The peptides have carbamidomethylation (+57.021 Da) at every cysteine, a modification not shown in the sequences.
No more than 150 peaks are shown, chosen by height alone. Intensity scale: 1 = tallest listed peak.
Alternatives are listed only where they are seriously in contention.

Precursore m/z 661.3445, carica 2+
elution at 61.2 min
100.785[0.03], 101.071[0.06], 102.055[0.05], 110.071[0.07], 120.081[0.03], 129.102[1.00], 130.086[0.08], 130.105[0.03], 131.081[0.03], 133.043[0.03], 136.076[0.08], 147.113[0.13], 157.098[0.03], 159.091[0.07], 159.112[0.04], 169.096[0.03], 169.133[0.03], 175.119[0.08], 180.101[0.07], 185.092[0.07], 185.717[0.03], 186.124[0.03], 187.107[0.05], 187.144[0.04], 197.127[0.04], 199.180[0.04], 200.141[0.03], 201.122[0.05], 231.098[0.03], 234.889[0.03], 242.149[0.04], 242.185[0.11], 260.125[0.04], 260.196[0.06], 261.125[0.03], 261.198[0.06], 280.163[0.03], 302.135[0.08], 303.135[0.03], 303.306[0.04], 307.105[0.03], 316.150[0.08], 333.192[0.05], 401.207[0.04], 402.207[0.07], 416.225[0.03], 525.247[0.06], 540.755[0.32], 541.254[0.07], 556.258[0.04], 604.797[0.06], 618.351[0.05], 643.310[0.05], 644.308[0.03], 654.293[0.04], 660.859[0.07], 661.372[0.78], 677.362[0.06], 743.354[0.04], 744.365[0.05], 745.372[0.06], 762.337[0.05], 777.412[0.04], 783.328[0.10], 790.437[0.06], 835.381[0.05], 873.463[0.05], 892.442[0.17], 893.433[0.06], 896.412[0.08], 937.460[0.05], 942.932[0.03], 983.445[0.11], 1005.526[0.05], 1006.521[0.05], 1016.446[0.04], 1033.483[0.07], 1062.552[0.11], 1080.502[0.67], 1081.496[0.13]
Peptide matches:
1. LKPSIEEFCAK (0.99)
Molecular formula: C59H96N14O18S | Calculated mass: 1320.6748 Da | Precursor mass error: -0.2 ppm | Share of listed intensity explained: 46% | Bonds covered: 8 of 10 | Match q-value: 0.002 | Order not fixed by the main ion series: F8-A10
Labelled peaks: 102.055 (imm(E)), 120.081 (imm(F)), 129.102 (y1-H2O), 130.086 (y1-NH3), 130.105 (y1-H2O M+1), 133.043 (imm(C(cam))), 147.113 (y1), 201.122 (y2-NH3), 242.185 (b2), 525.247 (y4), 540.755 (y9++), 541.254 (y9++ M+1), 556.258 (internal PSIEE), 604.797 (y10++), 654.293 (y5), 783.328 (y6), 896.412 (y7), 983.445 (y8), 1080.502 (y9), 1081.496 (y9 M+1)

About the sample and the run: Protease for the digest: trypsin. Fragmentation | HCD.